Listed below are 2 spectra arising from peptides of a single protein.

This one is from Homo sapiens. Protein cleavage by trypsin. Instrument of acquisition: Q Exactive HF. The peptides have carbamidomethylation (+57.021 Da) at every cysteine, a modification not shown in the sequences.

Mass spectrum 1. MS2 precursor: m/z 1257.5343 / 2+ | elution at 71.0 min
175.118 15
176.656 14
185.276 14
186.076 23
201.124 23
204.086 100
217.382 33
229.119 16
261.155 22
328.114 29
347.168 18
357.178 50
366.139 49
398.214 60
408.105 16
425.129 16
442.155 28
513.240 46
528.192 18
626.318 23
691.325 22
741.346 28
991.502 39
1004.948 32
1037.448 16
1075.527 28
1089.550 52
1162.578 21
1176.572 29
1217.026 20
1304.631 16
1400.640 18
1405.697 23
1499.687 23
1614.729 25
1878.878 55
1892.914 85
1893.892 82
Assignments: 261.155 y2+; 398.214 y3+; 513.240 y4+; 626.318 y5+; 741.346 y6+; 991.502 y8+; 1400.640 y11+; 1499.687 y12+; 1614.729 y13+; 442.155 b4+; 425.129 b4-NH3+; 328.114 internal PDD
Candidate: NPDDPDM[+15.9949]VDVFM[+15.9949]DHLDIDHNK
Estimated confidence: 99%

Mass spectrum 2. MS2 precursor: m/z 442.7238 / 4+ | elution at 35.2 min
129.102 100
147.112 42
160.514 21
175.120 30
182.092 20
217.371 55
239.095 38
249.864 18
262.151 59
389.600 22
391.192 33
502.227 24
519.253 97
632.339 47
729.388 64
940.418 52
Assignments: 175.120 y1+; 262.151 y2+; 391.192 y3+; 519.253 y4+; 632.339 y5+; 729.388 y6+; 940.418 b8+; 502.227 y4-NH3+
Candidate: SRHENTSQVPLQESR
Estimated confidence: 99%

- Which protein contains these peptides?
  Filaggrin (FLG, P20930).